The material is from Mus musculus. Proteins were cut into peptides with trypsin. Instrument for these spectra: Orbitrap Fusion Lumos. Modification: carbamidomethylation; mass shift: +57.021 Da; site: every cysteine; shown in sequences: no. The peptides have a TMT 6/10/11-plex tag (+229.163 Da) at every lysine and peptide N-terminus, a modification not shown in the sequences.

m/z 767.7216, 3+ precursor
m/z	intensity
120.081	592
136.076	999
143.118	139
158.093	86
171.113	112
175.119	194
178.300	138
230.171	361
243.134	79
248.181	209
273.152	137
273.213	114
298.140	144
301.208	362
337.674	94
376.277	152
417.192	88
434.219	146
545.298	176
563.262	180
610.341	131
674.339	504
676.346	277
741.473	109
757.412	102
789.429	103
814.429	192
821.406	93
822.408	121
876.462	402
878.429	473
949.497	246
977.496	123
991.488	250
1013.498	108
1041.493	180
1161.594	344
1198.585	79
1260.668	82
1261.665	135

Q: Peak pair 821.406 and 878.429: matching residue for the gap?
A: The spacing comes out at 57.023. That corresponds to glycine (G), residue mass 57.021.

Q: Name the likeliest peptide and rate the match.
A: APM[Oxidation]EFGYVGIDSILEQMR, near certain, 99%

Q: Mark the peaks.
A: {"y1": 175.119, "y3": 434.219, "y4": 563.262, "y5": 676.346, "y6": 789.429, "y7": 876.462, "y8": 991.488, "y10": 1161.594, "y11": 1260.668, "b1": 301.208, "b3": 545.298, "b4": 674.339, "b5": 821.406, "b6": 878.429, "b7": 1041.493, "y1-NH3": 158.093, "y3-NH3": 417.192, "b4-CH4SO": 610.341, "b5-CH4SO": 757.412, "b6-CH4SO": 814.429, "b7-CH4SO": 977.496, "a1": 273.213, "a7": 1013.498, "internal GI-CO": 143.118, "internal GI": 171.113, "internal LE": 243.134, "imm F": 120.081, "imm Y": 136.076, "cleaved tag": 230.171}

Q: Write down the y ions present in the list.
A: y1, y3, y4, y5, y6, y7, y8, y10 and y11.

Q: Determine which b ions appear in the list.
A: b1, b3, b4, b5, b6 and b7.

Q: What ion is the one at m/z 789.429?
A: Ion y6 is the peak at m/z 789.429: the last 6 residues (ILEQMR), charge 1+.